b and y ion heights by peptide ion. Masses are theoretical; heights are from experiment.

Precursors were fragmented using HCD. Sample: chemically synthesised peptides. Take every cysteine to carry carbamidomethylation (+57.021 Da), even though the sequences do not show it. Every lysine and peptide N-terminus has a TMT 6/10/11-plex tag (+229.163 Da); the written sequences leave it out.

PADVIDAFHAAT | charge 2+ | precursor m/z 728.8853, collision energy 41
moz=120.066, y=100, annotation=y1+
moz=398.260, y=800, annotation=b2+
moz=399.199, y=400, annotation=y4+
moz=513.287, y=6299, annotation=b3+
moz=598.319, y=300, annotation=b9++
moz=612.355, y=5298, annotation=b4+
moz=725.440, y=1700, annotation=b5+
moz=840.466, y=10000, annotation=b6+
moz=911.504, y=7402, annotation=b7+
moz=1058.572, y=3401, annotation=b8+

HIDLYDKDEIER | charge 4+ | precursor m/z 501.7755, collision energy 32
moz=175.119, y=1200, annotation=y1+
moz=184.118, y=700, annotation=b1++
moz=240.660, y=200, annotation=b2++
moz=298.174, y=10000, annotation=b3++
moz=304.162, y=300, annotation=y2+
moz=354.716, y=1400, annotation=b4++
moz=367.229, y=6602, annotation=b1+
moz=417.246, y=1000, annotation=y3+
moz=432.893, y=100, annotation=y8+++
moz=436.247, y=100, annotation=b5++
moz=448.596, y=200, annotation=b7+++
moz=480.313, y=700, annotation=b2+
moz=486.938, y=300, annotation=b8+++
moz=493.761, y=400, annotation=b6++
moz=509.790, y=3899, annotation=y6++
moz=529.952, y=100, annotation=b9+++
moz=546.288, y=1300, annotation=y4+
moz=567.304, y=8799, annotation=y7++
moz=595.340, y=5698, annotation=b3+
moz=648.835, y=9902, annotation=y8++
moz=661.315, y=1000, annotation=y5+
moz=672.390, y=200, annotation=b7++
moz=705.377, y=5200, annotation=y9++
moz=708.424, y=2000, annotation=b4+
moz=729.903, y=200, annotation=b8++
moz=762.891, y=4700, annotation=y10++
moz=794.425, y=200, annotation=b9++
moz=819.433, y=200, annotation=y11++

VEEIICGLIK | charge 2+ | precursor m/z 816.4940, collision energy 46
moz=329.239, y=3401, annotation=b1+
moz=376.276, y=3799, annotation=y1+
moz=458.281, y=5000, annotation=b2+
moz=489.360, y=1500, annotation=y2+
moz=587.324, y=10000, annotation=b3+
moz=602.444, y=400, annotation=y3+
moz=659.465, y=800, annotation=y4+
moz=700.408, y=3601, annotation=b4+
moz=813.492, y=1200, annotation=b5+
moz=819.496, y=700, annotation=y5+
moz=932.580, y=300, annotation=y6+
moz=973.523, y=400, annotation=b6+
moz=1030.544, y=600, annotation=b7+
moz=1143.628, y=200, annotation=b8+

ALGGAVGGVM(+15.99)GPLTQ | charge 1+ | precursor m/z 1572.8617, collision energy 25
moz=248.124, y=200, annotation=y2+
moz=301.207, y=600, annotation=b1+
moz=414.291, y=1000, annotation=b2+
moz=458.261, y=900, annotation=y4+
moz=471.313, y=500, annotation=b3+
moz=515.282, y=1000, annotation=y5+
moz=528.334, y=400, annotation=b4+
moz=599.371, y=3101, annotation=b5+
moz=662.318, y=1700, annotation=y6+
moz=698.440, y=8701, annotation=b6+
moz=755.461, y=2700, annotation=b7+
moz=761.386, y=500, annotation=y7+
moz=812.483, y=2400, annotation=b8+
moz=818.408, y=400, annotation=y8+
moz=875.429, y=2700, annotation=y9+
moz=911.551, y=10000, annotation=b9+
moz=974.498, y=1200, annotation=y10+
moz=1045.535, y=400, annotation=y11+
moz=1058.587, y=6899, annotation=b10+
moz=1102.556, y=700, annotation=y12+
moz=1115.608, y=3799, annotation=b11+
moz=1159.578, y=1700, annotation=y13+
moz=1272.662, y=1400, annotation=y14+
moz=1325.745, y=3101, annotation=b13+
moz=1426.793, y=5898, annotation=b14+